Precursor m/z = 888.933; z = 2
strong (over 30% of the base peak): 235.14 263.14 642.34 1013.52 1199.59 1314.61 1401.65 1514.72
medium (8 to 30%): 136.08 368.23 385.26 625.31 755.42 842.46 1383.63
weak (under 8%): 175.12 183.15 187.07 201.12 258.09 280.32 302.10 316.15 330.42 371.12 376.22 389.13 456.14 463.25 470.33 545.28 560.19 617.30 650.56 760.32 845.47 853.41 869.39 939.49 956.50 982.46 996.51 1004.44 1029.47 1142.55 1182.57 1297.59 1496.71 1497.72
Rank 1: YVISDGEGNSLPC[Carbamidomethyl]PLR, secure
Cleavages seen: 13 of 15
Protein: Phosphatidylinositol-3-phosphatase SAC1 (LOC113494355, A0A7E5VJJ6)
Observed mass: 1775.851 Da
Residues the ladder does not order: Y1-V2, P14-L15
Matched peaks:
136.08: imm Y
175.12: y1
187.07: int(GE)
201.12: int(IS)
235.14: a2
258.09: int(PC[Carbamidomethyl])
263.14: b2
302.10: int(DGE)
316.15: int(ISD)
368.23: y3-NH3
376.22: b3
385.26: y3
389.13: int(SDGE)
463.25: b4
545.28: y4
617.30: b6-H2O
625.31: y5-NH3
642.34: y5
755.42: y6
842.46: y7
956.50: y8
996.51: y9-NH3
1004.44: b10-H2O
1013.52: y9
1142.55: y10
1199.59: y11
1297.59: y12-NH3
1314.61: y12
1383.63: y13-H2O
1401.65: y13
1496.71: y14-H2O
1514.72: y14

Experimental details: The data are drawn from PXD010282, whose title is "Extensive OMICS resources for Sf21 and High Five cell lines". The study's record names Spodoptera frugiperda and Trichoplusia ni. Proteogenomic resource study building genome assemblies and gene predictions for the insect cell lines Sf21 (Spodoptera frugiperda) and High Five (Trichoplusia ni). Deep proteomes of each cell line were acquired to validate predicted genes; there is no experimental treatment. Experimental condition: strain: High Five; material: cells; extract: tryptic peptides, high pH reversed-phase prefractionated; method: MaxQuant Andromeda peak list, HCD FTMS. Digestion enzyme: trypsin. Peaks come from MaxQuant's processed lists, in which most multiply charged fragments are given as 1+.